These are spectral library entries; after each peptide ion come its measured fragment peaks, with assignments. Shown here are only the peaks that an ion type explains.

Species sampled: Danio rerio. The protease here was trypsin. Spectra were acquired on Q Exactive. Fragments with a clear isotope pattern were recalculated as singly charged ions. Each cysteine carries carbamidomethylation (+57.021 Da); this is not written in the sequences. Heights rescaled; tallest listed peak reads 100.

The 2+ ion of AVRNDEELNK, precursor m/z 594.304
102.055	2	imm. E
129.102	31	y1-H2O
130.086	11	y1-NH3
143.118	5	a2
147.113	16	y1
171.112	2	b2
244.130	7	y2-NH3
261.155	13	y2
327.215	2	b3
374.240	3	y3
407.692	2	b7++
556.283	10	b5
685.326	8	b6
786.375	5	a7
814.368	37	b7
899.459	8	a8
927.453	20	b8
1187.599	100	prec
Match probability: 99%